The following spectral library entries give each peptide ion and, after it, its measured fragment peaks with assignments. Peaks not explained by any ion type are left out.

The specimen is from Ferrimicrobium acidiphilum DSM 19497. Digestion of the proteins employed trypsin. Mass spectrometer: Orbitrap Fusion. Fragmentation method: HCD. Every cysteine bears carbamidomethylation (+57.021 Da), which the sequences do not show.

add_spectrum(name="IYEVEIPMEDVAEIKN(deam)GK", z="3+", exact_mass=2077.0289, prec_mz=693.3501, peak_list=[
    (201.124, 0.05, "EV-CO internal"),
    (204.135, 0.15, "y2"),
    (229.118, 0.14, "EV internal"),
    (249.160, 0.61, "a2"),
    (277.155, 0.33, "b2"),
    (293.114, 0.12, "YE internal"),
    (319.162, 0.12, "y3"),
    (340.151, 0.07, "EVE-H2O internal"),
    (358.161, 0.24, "EVE internal"),
    (406.199, 0.23, "b3"),
    (471.249, 0.07, "EVEI internal"),
    (473.171, 0.09, "PMED internal"),
    (521.225, 0.07, "YEVE internal"),
    (634.309, 0.15, "b5"),
    (657.323, 0.11, "y12-H2O++"),
    (666.332, 1.00, "y12++"),
    (722.876, 0.33, "y13++"),
    (760.417, 0.12, "y7"),
    (778.382, 0.08, "y14-H2O++"),
    (787.395, 0.20, "y14++"),
    (836.927, 0.31, "y15++"),
    (892.448, 0.15, "y16-H2O++"),
    (901.452, 0.37, "y16++"),
    (974.519, 0.09, "y9"),
    (982.990, 0.18, "y17++"),
    (1103.553, 0.11, "y10"),
    (1331.655, 0.93, "y12")
])
Match confidence: very high

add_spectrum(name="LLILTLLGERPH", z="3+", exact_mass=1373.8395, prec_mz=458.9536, peak_list=[
    (199.181, 0.82, "a2"),
    (215.140, 0.16, "LT internal"),
    (227.175, 0.44, "b2"),
    (328.222, 0.17, "ILT internal"),
    (461.762, 0.14, "y8++"),
    (518.306, 0.16, "y9++"),
    (595.297, 1.00, "y5"),
    (708.378, 0.80, "y6"),
    (821.461, 0.28, "y7"),
    (922.514, 0.52, "y8")
])
Match confidence: very high

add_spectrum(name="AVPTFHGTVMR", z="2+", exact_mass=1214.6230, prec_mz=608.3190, peak_list=[
    (143.117, 0.10, "a2"),
    (171.113, 0.04, "b2"),
    (424.213, 0.08, "y7++"),
    (514.265, 0.06, "y9-H2O++"),
    (523.268, 1.00, "y9++"),
    (563.296, 0.05, "y5"),
    (700.360, 0.11, "y6"),
    (847.423, 0.07, "y7"),
    (948.481, 0.08, "y8"),
    (1045.532, 0.20, "y9")
])
Match confidence: very high

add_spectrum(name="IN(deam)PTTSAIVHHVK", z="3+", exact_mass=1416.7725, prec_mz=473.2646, peak_list=[
    (147.113, 0.08, "y1"),
    (171.113, 0.15, "PT-CO internal"),
    (181.097, 0.05, "PT-H2O internal"),
    (199.108, 0.14, "PT internal"),
    (201.124, 0.38, "a2"),
    (229.119, 0.41, "b2"),
    (246.181, 0.07, "y2"),
    (383.241, 0.16, "y3"),
    (397.229, 0.72, "y11+++"),
    (445.765, 0.09, "y8++"),
    (458.225, 0.11, "PTTSA internal"),
    (487.284, 0.08, "y9-H2O++"),
    (496.289, 0.25, "y9++"),
    (520.300, 0.28, "y4"),
    (537.807, 0.05, "y10-H2O++"),
    (546.813, 0.30, "y10++"),
    (571.309, 0.10, "PTTSAI internal"),
    (586.335, 0.12, "y11-H2O++"),
    (595.340, 1.00, "y11++"),
    (619.369, 0.27, "y5"),
    (652.853, 0.18, "y12++"),
    (732.453, 0.20, "y6"),
    (803.490, 0.17, "y7"),
    (890.522, 0.29, "y8"),
    (991.568, 0.34, "y9"),
    (1092.614, 0.16, "y10")
])
Match confidence: very high